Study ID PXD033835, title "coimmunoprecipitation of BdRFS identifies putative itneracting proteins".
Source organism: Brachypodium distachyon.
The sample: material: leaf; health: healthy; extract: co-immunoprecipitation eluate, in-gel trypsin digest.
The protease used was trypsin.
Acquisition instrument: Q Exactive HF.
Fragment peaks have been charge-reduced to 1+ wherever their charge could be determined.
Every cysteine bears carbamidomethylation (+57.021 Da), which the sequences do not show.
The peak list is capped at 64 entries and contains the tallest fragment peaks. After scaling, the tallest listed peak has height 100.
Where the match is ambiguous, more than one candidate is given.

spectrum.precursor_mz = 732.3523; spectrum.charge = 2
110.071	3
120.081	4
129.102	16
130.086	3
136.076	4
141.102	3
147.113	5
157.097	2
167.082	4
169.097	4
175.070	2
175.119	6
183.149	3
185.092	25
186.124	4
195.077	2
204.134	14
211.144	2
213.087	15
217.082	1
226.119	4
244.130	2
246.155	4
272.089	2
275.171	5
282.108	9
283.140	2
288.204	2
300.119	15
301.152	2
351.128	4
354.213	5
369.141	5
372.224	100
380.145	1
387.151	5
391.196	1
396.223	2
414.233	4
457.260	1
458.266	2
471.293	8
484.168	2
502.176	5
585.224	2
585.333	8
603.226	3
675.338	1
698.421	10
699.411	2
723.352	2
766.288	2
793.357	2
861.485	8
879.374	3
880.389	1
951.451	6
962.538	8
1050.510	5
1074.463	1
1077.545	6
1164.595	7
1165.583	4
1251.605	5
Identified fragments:
  129.102 y1-H2O
  130.086 y1-NH3
  136.076 immonium Y
  141.102 int PA-CO
  147.113 y1
  169.097 int PA
  175.070 int SS
  185.092 a2
  186.124 y2-H2O
  195.077 b2-H2O
  204.134 y2
  213.087 b2
  217.082 int DT
  226.119 int PAG
  275.171 y3
  282.108 b3-H2O
  300.119 b3
  354.213 y4-H2O
  369.141 b4-H2O
  372.224 y4
  380.145 int DTY
  387.151 b4
  391.196 int YLN
  471.293 y5
  484.168 b5-H2O
  502.176 b5
  585.333 y6
  603.226 b6
  698.421 y7
  723.352 parent-H2O(2+)
  766.288 b7
  861.485 y8
  879.374 b8
  962.538 y9
  1164.595 y11
Interpretation: DPSSDTYLNVPAGK
Assignment confidence: near certain, 99%
Alternative assignments: n/a
Elemental formula: C63H98N16O24
Mass error: -2.7 ppm
Share of listed intensity explained: 78%
Backbone bonds with an ion: 12 of 13
Species: Brachypodium distachyon
Neutral mass: 1462.690 Da
Specificity: one end was not made by the enzyme
Stretches of unproven order: D1-P2